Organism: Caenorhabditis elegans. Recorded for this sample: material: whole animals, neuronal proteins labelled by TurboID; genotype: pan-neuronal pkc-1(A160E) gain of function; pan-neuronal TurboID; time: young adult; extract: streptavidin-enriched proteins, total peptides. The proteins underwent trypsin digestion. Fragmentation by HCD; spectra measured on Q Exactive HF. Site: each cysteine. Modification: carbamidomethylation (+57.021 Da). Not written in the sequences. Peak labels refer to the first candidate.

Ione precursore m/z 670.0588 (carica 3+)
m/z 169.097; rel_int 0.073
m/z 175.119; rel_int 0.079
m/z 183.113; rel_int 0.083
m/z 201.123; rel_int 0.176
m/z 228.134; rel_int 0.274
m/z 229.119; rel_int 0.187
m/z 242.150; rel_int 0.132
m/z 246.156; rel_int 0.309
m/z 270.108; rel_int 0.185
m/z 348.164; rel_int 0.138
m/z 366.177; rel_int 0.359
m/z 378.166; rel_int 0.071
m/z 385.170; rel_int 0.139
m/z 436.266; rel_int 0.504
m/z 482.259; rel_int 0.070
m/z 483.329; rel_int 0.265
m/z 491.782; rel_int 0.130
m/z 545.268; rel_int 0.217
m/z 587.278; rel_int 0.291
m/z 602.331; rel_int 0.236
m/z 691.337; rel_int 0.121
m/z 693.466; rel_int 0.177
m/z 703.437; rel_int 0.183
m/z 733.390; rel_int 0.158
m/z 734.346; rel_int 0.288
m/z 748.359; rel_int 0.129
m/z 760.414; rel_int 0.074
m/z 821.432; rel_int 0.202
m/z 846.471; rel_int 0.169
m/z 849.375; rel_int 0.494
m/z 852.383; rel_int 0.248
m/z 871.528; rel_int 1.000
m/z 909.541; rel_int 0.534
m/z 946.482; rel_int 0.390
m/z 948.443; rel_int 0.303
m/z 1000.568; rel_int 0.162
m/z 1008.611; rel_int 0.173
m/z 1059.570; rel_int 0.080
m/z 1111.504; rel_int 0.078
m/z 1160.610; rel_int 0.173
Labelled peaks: 703.437 -> y6 | 871.528 -> y8 +PA | 436.266 -> y8 2+ | 1000.568 -> y9 +E | 483.329 -> b4 | 693.466 -> b6 +PL | 909.541 -> b8 +SE | 1008.611 -> b9 +V | 491.782 -> y9-H2O 2+ | 385.170 -> internal-EPAS
Proposed peptide: KIQIPLSEVEPASEIVKK [highly likely]
Mods: none; Theoretical neutral mass: 2007.1616 Da; Mass error: -3.5 ppm; Cleavages seen: 6 of 17; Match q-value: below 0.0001; Protein: glutamate synthase (NADH) (CELE_W07E11.1, K8F7V7); Location: 903-920; Measured neutral mass: 2007.155 Da
Likely also present: DIHPGDLVTIGECRPLSK, 3+, precursor 669.68. Ions: 229.119 -> b2 | 366.177 -> b3 | 748.359 -> b7 | 760.414 -> y6 | 946.482 -> y8 | 1160.610 -> y10